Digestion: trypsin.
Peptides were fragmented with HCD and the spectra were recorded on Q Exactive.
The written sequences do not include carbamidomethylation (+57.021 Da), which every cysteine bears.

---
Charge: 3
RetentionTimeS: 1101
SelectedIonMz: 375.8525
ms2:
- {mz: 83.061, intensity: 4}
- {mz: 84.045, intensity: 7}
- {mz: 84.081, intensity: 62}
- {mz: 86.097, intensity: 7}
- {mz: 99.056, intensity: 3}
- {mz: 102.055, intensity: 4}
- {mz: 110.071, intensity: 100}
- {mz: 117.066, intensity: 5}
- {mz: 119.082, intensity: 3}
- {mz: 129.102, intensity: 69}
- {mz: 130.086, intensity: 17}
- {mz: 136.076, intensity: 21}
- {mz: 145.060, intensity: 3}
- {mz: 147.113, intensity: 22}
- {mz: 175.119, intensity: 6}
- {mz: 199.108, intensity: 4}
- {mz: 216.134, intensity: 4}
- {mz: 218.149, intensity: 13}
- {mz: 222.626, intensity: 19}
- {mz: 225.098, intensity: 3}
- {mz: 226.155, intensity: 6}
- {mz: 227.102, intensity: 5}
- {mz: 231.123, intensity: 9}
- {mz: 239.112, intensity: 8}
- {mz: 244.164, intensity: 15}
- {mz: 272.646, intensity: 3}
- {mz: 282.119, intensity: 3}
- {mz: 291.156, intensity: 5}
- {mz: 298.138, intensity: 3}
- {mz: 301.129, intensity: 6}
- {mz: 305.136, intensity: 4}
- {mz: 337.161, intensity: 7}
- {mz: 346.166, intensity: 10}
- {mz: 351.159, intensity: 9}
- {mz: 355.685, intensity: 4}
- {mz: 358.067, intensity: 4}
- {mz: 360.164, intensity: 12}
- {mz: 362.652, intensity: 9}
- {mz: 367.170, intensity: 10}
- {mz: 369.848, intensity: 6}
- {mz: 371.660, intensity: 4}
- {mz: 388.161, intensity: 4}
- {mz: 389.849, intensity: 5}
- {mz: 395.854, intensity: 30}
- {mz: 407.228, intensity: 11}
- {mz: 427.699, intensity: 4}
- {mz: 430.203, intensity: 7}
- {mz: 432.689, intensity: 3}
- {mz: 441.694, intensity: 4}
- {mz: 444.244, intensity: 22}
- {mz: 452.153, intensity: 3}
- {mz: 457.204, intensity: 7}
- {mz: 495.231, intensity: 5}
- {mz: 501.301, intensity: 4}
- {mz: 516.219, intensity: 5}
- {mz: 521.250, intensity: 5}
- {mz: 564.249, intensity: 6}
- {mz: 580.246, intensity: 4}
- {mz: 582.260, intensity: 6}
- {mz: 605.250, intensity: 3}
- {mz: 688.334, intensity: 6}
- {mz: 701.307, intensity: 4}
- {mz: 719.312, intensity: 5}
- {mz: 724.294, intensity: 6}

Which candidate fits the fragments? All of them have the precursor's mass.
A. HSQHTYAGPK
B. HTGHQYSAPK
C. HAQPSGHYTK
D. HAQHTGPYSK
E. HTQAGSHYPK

E; HTQAGSHYPK. Match counts for b and y ions: 4 for A, 4 for B, 3 for C, 3 for D and 12 for E.

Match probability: 99%
Annotation:
immonium Q-NH3: 84.045
immonium K-NH3: 84.081
immonium H: 110.071
internal GS-CO: 117.066
y1-H2O+: 129.102
y1-NH3+: 130.086
immonium Y: 136.076
internal GS: 145.060
y1+: 147.113
internal SH: 225.098
y2-H2O+: 226.155
b2+: 239.112
y2+: 244.164
y4++: 272.646
internal GSH: 282.119
internal HY: 301.129
b7-H2O++: 351.159
b7++: 360.164
b3+: 367.170
prec-H2O+++: 369.848
internal SHY: 388.161
y3+: 407.228
b8-H2O++: 432.689
b8++: 441.694
b5+: 495.231
b6-H2O+: 564.249
b6+: 582.260
y6+: 688.334
b7-H2O+: 701.307
b7+: 719.312